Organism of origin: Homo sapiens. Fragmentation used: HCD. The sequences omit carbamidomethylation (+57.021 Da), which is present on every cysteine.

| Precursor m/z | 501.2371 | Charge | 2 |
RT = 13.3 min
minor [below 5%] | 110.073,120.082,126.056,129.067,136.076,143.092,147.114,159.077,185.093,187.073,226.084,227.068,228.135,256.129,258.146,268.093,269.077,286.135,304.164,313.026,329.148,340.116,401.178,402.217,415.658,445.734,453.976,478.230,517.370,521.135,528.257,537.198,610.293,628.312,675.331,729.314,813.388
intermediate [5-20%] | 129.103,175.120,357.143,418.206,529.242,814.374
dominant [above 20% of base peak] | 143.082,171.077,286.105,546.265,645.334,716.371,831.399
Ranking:
1. (+42.01)-QDAVQNER, probability 0.99
Calculated mass: 1000.4574 Da; Precursor mass error: +2.3 ppm; Protein: Photoreceptor-specific nuclear receptor (NR2E3, Q9Y5X4); Protein positions: 115-122; Species: Homo sapiens
Peak annotations: 175.120 y1, 304.164 y2, 418.206 y3, 546.265 y4, 645.334 y5, 716.371 y6, 831.399 y7, 171.077 b1, 286.105 b2, 357.143 b3, 401.178 y3-NH3, 528.257 y4-H2O, 529.242 y4-NH3, 628.312 y5-NH3, 813.388 y7-H2O, 814.374 y7-NH3, 268.093 b2-H2O, 269.077 b2-NH3, 340.116 b3-NH3, 143.082 a1, 329.148 a3, 159.077 internal-DA-CO, 187.073 internal-DA, 228.135 internal-VQ